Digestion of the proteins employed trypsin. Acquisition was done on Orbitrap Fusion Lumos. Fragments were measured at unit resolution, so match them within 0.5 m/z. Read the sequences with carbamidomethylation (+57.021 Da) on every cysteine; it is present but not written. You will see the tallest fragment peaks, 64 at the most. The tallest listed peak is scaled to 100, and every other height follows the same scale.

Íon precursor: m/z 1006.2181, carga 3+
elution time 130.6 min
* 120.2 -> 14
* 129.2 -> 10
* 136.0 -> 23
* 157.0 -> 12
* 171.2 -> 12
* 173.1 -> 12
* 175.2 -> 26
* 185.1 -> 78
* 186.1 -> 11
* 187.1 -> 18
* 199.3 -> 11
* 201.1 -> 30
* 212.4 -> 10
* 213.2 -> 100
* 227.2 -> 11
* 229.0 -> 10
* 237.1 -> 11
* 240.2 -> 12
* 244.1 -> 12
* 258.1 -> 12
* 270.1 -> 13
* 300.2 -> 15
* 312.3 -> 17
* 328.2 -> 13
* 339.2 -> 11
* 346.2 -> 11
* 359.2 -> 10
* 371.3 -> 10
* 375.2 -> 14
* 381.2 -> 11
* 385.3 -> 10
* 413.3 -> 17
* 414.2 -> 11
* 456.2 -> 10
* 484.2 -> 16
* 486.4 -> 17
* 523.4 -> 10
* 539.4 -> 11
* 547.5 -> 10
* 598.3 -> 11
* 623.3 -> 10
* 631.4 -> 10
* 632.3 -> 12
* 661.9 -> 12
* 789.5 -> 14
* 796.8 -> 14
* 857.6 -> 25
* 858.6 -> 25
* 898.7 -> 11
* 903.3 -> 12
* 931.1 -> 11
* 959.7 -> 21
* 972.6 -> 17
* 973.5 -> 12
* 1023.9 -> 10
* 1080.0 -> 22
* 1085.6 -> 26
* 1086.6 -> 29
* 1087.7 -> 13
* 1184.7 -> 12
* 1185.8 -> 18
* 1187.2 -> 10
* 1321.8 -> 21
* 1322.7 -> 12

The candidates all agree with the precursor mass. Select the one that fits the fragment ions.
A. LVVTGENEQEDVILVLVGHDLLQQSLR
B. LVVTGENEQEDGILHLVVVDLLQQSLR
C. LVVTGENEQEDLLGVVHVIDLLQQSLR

Choice C (LVVTGENEQEDLLGVVHVIDLLQQSLR).

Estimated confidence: confident, 99%
Peak annotations: y1 175.2 | a2 185.1 | b2 213.2 | b3 312.3 | y3 375.2 | b4 413.3 | y4-NH3 486.4 | y5 631.4 | y7 857.6 | y17^2+ 959.7 | y8 972.6 | y8 isotope 973.5 | y9 1085.6 | y10 1184.7 | y11 1321.8 | y11 isotope 1322.7